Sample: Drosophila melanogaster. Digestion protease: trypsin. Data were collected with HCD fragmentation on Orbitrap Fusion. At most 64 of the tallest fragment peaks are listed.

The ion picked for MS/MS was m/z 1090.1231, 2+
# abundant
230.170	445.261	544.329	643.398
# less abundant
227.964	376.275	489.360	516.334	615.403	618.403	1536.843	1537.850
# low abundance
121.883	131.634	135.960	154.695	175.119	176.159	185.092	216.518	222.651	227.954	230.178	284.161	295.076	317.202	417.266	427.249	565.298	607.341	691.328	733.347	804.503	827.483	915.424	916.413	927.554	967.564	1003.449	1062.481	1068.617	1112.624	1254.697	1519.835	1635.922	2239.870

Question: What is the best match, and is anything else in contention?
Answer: [TMT6plex]-SQVVPSVANTYSVEIK[TMT6plex]
Conf.: 99%

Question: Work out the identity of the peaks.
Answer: [(376.275, "y1"), (489.360, "y2"), (618.403, "y3"), (804.503, "y5"), (967.564, "y6"), (1068.617, "y7"), (1536.843, "y12"), (1635.922, "y13"), (317.202, "b1"), (445.261, "b2"), (544.329, "b3"), (643.398, "b4"), (827.483, "b6"), (427.249, "b2-H2O"), (417.266, "a2"), (516.334, "a3"), (615.403, "a4"), (185.092, "internal PS"), (284.161, "internal VPS"), (230.170, "tag ion")]

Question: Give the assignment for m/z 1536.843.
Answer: m/z 1536.843 is identified as y12, representing the last 12 residues (PSVANTYSVEIK), charge 1+.

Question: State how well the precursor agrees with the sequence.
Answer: m/z calculated: 1090.1224. Resulting error: +0.7 ppm.

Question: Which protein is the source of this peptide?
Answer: Terribly reduced optic lobes, isoform BD (trol, A0ACD4DAU3), residues 2170 to 2185.